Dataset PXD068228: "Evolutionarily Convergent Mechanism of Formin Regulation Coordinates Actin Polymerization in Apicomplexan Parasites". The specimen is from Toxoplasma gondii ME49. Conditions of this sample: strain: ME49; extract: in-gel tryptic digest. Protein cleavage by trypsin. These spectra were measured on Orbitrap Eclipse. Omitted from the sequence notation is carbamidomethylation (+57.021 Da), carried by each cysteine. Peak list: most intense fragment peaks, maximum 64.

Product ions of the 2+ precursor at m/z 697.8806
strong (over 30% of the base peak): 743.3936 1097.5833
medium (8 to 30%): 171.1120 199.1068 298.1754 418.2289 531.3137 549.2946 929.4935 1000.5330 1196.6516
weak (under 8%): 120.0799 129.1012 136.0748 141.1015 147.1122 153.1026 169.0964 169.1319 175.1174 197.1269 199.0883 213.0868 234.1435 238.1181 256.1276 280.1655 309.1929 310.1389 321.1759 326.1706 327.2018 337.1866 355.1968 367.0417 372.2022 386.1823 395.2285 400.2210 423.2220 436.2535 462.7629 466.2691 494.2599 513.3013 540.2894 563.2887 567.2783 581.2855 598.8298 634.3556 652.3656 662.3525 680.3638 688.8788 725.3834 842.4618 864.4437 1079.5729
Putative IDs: {"TPVPASVPDLPSSK": "99%"}
PTMs: none | Formula: C62H103N15O21 | Theoretical neutral mass: 1393.7453 Da | Error: +1.0 ppm | Share of listed intensity explained: 91% | Backbone bonds with an ion: 11 of 13 | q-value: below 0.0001 | Taxon: Toxoplasma gondii | Residues whose order the peaks leave open: T1-P2, P8-D9
Assignments:
y1	147.1122
y2	234.1435
y3	321.1759
y4	418.2289
y5	531.3137
y7	743.3936
y7^2	372.2022
y8	842.4618
y9	929.4935
y10	1000.5330
y11	1097.5833
y11^2	549.2946
y12	1196.6516
y12^2	598.8298
b2	199.1068
b3	298.1754
b4	395.2285
b5	466.2691
b7	652.3656
b9	864.4437
y1-18	129.1012
y4-18	400.2210
y5-18	513.3013
y7-18	725.3834
y11-18	1079.5729
y11-18^2	540.2894
b3-18	280.1655
b7-18	634.3556
a2	171.1120
p-18^2	688.8788
internal-PA-28	141.1015
internal-PA	169.0964
internal-PV-28	169.1319
internal-PV	197.1269
internal-PD	213.0868
internal-PAS-18	238.1181
internal-PAS	256.1276
internal-PDL	326.1706
internal-VPAS	355.1968
internal-PDLP	423.2220
internal-PASVPD	567.2783